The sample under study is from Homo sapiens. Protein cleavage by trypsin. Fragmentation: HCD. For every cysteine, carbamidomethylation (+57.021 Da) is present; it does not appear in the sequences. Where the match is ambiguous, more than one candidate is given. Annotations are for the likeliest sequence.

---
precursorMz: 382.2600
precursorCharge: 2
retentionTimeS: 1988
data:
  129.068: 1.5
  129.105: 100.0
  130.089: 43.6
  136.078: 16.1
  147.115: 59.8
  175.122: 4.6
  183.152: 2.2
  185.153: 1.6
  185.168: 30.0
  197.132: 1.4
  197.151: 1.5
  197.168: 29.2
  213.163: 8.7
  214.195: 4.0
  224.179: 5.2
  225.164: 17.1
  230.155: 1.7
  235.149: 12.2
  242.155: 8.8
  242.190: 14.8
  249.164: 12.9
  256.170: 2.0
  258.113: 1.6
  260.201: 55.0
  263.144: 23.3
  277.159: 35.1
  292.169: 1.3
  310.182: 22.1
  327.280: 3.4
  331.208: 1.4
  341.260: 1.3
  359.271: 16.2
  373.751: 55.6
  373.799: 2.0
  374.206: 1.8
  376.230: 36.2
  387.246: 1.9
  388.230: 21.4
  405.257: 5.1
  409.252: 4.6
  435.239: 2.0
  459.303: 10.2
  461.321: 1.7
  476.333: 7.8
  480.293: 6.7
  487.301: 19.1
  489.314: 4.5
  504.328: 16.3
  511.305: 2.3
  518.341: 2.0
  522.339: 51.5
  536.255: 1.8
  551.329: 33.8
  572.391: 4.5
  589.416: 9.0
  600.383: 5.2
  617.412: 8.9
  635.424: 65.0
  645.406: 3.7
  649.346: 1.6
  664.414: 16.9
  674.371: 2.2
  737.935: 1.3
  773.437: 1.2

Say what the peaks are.
147.115 -> y1 +K | 260.201 -> y2 +L | 359.271 -> y3 +V | 522.339 -> y4 +Y | 635.424 -> y5 +L | 242.190 -> b2 +KL | 405.257 -> b3 +Y | 504.328 -> b4 +V | 617.412 -> b5 +L | 129.105 -> y1-H2O | 130.089 -> y1-NH3 | 341.260 -> y3-H2O | 224.179 -> b2-H2O | 225.164 -> b2-NH3 | 387.246 -> b3-H2O | 388.230 -> b3-NH3 | 487.301 -> b4-NH3 | 600.383 -> b5-NH3 | 214.195 -> a2 | 476.333 -> a4 | 589.416 -> a5 | 373.751 -> precursor-NH3++ | 185.168 -> int(VL-CO) | 213.163 -> int(VL) | 235.149 -> int(YV-CO) | 249.164 -> int(LY-CO) | 263.144 -> int(YV) | 277.159 -> int(LY) | 376.230 -> int(LYV) | 489.314 -> int(LYVL) | 136.078 -> immonium Y

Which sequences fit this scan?
KLYVLK 0.99

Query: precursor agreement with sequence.
We calculate m/z 382.2575, so the error is +6.7 ppm.